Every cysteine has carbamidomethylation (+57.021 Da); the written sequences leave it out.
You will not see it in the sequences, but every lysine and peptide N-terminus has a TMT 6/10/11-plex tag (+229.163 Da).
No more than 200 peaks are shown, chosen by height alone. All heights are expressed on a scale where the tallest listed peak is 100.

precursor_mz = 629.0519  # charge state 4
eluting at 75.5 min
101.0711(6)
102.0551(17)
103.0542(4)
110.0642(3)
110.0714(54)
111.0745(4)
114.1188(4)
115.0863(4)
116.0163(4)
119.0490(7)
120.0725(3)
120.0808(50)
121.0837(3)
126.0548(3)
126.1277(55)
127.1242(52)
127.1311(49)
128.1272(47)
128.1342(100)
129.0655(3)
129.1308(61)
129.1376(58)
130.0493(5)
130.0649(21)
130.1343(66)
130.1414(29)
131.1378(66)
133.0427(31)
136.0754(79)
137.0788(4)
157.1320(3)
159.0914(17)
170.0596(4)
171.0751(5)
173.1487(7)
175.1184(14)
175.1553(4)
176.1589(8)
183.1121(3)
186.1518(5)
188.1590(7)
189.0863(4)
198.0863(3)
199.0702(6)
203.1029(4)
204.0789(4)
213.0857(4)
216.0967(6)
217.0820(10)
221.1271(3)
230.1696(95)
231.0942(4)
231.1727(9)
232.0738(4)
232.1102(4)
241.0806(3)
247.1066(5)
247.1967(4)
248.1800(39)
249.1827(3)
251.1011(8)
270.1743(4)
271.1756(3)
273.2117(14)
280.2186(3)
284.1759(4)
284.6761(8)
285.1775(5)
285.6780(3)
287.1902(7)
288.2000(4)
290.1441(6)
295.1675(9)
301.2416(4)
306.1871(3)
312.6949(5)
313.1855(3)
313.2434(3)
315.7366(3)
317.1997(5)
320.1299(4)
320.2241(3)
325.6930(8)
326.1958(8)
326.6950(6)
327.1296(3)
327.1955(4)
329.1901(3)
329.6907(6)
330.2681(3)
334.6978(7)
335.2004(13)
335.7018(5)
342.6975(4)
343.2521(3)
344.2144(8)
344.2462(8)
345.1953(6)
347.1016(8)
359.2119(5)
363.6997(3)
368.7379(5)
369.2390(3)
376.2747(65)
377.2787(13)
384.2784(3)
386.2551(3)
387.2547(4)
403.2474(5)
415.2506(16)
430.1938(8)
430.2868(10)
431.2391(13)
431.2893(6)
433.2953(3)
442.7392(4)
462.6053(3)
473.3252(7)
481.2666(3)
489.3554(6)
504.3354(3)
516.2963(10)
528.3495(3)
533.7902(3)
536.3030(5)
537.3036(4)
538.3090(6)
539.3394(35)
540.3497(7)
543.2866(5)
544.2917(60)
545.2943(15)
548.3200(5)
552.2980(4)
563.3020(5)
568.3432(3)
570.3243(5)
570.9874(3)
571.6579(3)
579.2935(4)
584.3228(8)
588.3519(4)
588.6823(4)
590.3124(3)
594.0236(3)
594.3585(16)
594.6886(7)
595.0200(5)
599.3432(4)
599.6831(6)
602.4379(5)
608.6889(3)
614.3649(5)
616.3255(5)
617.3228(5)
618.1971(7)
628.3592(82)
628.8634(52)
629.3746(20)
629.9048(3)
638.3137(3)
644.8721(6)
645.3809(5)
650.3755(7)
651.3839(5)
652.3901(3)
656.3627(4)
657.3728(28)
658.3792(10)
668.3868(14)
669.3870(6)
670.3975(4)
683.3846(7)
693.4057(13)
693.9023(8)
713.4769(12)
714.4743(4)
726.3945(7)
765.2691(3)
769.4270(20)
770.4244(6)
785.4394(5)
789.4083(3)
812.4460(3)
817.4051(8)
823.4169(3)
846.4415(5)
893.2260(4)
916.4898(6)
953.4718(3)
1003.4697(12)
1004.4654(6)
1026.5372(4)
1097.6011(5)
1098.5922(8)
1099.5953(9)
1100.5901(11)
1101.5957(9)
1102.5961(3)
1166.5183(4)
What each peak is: 376.27 y(1) +K, 539.34 y(2) +Y, 270.17 y(2)^2, 668.39 y(3) +E, 334.70 y(3)^2, 769.43 y(4) +T, 916.49 y(5) +F, 287.19 b(1) +G, 415.25 b(2) +Q, 544.29 b(3) +E, 657.37 b(4) +L, 817.41 b(5) +C, 1003.47 b(7) +AD, 1166.52 b(8) +Y, 650.38 y(3)-H2O, 325.69 y(3)-H2O^2, 387.25 a(2), 516.30 a(3), 789.41 a(5), 347.10 internal CAD, 101.07 immonium Q, 102.06 immonium E, 120.08 immonium F, 133.04 immonium C(cam), 136.08 immonium Y, 230.17 whole tag, 126.13 tag reporter, 127.12 tag reporter, 127.13 tag reporter, 128.13 tag reporter, 128.13 tag reporter, 129.13 tag reporter, 129.14 tag reporter, 130.13 tag reporter, 130.14 tag reporter, 131.14 tag reporter, 121.08 immonium F isotope, 137.08 immonium Y isotope, 231.17 whole tag isotope, 377.28 y(1) isotope, 545.29 b(3) isotope, 651.38 y(3)-H2O isotope, 652.39 y(3)-H2O 2nd isotope, 658.38 b(4) isotope, 669.39 y(3) isotope, 770.42 y(4) isotope, 1004.47 b(7) isotope
Match: GQELCADYSENTFTEYK, 99%
Precursor error: -1.9 ppm; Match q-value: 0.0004

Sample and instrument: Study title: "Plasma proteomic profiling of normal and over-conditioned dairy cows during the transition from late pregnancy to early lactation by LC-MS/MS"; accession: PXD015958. The sample was sourced from Bos taurus. Recorded for this sample: strain: Holstein; material: blood plasma. Cleavage enzyme: trypsin. These spectra were measured on Q Exactive Plus.